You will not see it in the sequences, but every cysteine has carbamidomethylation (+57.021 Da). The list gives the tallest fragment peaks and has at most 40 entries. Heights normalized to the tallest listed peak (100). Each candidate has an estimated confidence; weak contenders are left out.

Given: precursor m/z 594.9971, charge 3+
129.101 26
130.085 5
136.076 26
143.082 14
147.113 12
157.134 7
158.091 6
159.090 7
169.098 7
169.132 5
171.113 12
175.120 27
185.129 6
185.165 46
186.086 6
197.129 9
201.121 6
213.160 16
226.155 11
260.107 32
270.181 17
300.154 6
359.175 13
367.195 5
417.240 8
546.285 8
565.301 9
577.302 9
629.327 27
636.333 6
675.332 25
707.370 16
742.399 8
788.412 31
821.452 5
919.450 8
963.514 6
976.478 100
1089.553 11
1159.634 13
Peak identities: y1 +K at 147.113, y5 at 565.301, y6 +A at 636.333, y7 +A at 707.370, y11 at 1159.634, b2 +AA at 143.082, b10 at 963.514, y1-H2O at 129.101, y1-NH3 at 130.085, y2-NH3 at 201.121
Likeliest peptide: AAANAPKPEILAAFEAAK, 90%
Mods: none; Calculated monoisotopic mass: 1781.9676 Da; Backbone bonds with an ion: 7 of 17; Protein: Class I SAM-dependent methyltransferase (SRIMR7_28775, A0ABY3Z7Q5); Neutral mass: 1781.969 Da

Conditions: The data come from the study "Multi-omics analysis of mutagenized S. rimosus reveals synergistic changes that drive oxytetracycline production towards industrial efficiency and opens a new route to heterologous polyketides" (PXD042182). Sample origin: Streptomyces rimosus subsp. rimosus. Sample details: material: cells. For digestion, trypsin was used. Instrument of acquisition: Q Exactive HF. The software merged each recognised isotope cluster into one peak at charge 1.